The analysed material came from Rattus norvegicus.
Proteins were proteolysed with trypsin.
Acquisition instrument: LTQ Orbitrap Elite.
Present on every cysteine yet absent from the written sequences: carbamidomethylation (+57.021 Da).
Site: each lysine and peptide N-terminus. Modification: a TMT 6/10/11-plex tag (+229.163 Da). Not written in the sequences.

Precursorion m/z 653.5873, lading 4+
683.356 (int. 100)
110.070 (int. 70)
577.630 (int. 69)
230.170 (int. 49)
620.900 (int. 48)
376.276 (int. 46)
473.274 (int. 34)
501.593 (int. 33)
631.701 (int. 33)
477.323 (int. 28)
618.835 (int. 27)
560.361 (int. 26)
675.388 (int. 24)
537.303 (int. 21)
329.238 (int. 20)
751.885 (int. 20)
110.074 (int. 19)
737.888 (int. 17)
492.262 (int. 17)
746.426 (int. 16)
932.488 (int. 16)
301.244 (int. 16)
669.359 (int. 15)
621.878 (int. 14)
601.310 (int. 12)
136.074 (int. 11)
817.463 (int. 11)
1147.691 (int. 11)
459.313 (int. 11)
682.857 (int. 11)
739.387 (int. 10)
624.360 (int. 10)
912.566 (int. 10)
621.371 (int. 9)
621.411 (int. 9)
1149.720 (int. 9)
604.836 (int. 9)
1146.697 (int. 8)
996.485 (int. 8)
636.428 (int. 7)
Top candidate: NKEDQYEHLDAADM[Oxidation]TK
Probability: 99%
Mods: oxidation on M14
Calculated monoisotopic mass: 2610.3204 Da
Intensity explained: 70%
Cleavages seen: 12 of 15
From protein: Heat shock 70 kDa protein 4 (Hspa4, O88600)
Position in protein: 718-733
Observed mass: 2610.320 Da
Stretches of unproven order: N1-D4
Peak identities: 683.36 is b7^2, 110.07 is imm. H, 577.63 is b10^3, 230.17 is intact tag, 376.28 is y1, 473.27 is b4^2, 501.59 is b8^3, 477.32 is y2, 618.84 is b6^2, 560.36 is y3-CH4SO, 675.39 is y4-CH4SO, 537.30 is b5^2, 751.89 is b8^2, 746.43 is y5-CH4SO, 932.49 is y7-CH4SO, 601.31 is b11^3, 136.07 is imm. Y, 817.46 is y6-CH4SO, 459.31 is y2-H2O, 739.39 is y4, 624.36 is y3, 996.49 is y7